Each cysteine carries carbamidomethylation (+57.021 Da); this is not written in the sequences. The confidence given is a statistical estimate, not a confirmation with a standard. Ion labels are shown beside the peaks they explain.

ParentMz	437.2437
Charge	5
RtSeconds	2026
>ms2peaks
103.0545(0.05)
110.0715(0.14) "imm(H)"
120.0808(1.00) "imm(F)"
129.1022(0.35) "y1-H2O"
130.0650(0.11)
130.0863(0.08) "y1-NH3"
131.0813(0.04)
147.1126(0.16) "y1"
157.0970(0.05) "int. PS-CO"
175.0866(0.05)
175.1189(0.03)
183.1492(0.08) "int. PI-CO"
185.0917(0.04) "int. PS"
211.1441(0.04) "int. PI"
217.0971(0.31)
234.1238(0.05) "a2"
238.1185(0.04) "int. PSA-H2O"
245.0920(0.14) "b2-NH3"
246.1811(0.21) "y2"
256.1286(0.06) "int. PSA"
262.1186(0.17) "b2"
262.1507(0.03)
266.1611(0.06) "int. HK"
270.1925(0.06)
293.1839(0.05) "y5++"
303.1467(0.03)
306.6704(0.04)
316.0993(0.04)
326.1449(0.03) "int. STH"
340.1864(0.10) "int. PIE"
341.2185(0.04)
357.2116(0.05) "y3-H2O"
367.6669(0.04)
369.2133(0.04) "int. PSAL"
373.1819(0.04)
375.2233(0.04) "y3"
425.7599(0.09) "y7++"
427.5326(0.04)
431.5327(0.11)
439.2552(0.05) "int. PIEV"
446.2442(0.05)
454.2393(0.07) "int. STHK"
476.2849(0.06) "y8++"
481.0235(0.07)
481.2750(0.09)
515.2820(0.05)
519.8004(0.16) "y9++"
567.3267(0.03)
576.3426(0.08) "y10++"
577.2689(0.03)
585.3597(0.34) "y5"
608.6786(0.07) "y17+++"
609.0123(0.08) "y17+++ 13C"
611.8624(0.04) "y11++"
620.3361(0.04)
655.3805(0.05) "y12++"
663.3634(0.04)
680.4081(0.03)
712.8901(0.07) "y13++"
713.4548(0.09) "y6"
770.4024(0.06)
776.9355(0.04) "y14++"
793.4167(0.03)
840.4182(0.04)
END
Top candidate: FNPSALKDSALSTHKPIEVK (prob. 99%)
Modifications: none; Elemental formula: C98H160N26O30; Matched intensity: 73%; Bond coverage: 15 of 19; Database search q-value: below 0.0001; Measured neutral mass: 2181.182 Da; Residues the ladder does not order: F1-N2, S4-L6, P16-I17

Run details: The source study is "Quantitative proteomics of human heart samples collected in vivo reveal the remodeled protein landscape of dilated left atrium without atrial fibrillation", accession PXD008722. Organism: Homo sapiens. Conditions of this sample: material: right atrium biopsy; clinical group: mitral valve regurgitation; fraction: 5. Peptides were generated by digestion with trypsin. The mass spectrometer used was Q Exactive, with HCD as the fragmentation method.